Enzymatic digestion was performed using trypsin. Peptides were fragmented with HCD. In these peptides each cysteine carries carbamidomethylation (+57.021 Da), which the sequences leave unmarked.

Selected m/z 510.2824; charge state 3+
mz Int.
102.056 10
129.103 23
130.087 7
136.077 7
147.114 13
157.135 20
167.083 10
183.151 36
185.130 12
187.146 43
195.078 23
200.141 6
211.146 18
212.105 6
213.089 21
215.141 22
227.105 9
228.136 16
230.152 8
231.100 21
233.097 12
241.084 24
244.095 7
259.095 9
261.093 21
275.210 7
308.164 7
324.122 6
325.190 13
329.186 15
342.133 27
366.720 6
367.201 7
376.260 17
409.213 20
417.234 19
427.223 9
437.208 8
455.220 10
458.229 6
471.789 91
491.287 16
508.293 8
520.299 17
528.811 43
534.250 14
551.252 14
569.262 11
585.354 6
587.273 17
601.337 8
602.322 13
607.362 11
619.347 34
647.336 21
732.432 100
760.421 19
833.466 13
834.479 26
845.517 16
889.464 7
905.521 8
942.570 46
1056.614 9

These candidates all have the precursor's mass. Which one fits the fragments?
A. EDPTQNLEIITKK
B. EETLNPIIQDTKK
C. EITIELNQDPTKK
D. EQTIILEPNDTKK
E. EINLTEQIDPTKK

B (EETLNPIIQDTKK).

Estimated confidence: secure, 99%
Fragment assignments: 147.114: y1 | 275.210: y2 | 376.260: y3 | 491.287: y4 | 619.347: y5 | 732.432: y6 | 366.720: y6 2+ | 845.517: y7 | 942.570: y8 | 471.789: y8 2+ | 1056.614: y9 | 528.811: y9 2+ | 585.354: y10 2+ | 259.095: b2 | 587.273: b5 | 129.103: y1-H2O | 130.087: y1-NH3 | 601.337: y5-H2O | 602.322: y5-NH3 | 520.299: y9-NH3 2+ | 241.084: b2-H2O | 342.133: b3-H2O | 455.220: b4-H2O | 569.262: b5-H2O | 102.056: a1 | 231.100: a2 | 183.151: internal-PI-CO | 187.146: internal-TL-CO | 200.141: internal-LN-CO | 211.146: internal-PI | 212.105: internal-NP | 215.141: internal-TL | 228.136: internal-LN | 230.152: internal-TK | 244.095: internal-QD | 325.190: internal-LNP | 329.186: internal-TLN | 458.229: internal-ETLN